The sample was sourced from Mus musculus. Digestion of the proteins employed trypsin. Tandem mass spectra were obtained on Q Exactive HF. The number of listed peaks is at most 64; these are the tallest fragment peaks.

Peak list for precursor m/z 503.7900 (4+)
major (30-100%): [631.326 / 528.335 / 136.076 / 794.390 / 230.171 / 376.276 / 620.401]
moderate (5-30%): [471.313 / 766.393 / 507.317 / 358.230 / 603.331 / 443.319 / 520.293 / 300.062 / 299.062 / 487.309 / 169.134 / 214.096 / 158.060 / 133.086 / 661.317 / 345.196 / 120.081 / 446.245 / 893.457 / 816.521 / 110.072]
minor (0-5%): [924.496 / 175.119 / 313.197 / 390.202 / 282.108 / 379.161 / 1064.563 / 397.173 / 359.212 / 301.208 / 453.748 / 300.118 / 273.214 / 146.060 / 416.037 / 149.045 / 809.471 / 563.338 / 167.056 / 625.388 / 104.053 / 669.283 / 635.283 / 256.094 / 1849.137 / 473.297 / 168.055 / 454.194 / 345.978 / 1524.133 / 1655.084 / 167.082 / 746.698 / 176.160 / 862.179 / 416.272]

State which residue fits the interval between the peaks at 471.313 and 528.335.
That is a gap of 57.022, so it matches glycine (G) (residue mass 57.021).

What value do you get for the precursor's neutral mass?
Using (m/z − 1.00728) × 4, the mass is 2011.131 Da.

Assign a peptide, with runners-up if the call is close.
  (tmt)-AGIGPPSDASNPVLMK(tmt): secure

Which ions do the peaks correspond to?
104.053 imm. M | 230.171 tag ion | 273.214 a1 | 282.108 internal-PSD-H2O | 300.118 internal-PSD | 301.208 b1 | 358.230 b2 | 376.276 y1 | 397.173 internal-PPSD | 443.319 a3 | 471.313 b3 | 507.317 y2 | 528.335 b4 | 620.401 y3 | 625.388 b5 | 809.471 b7 | 816.521 y5 | 924.496 b8 | 1064.563 b10-H2O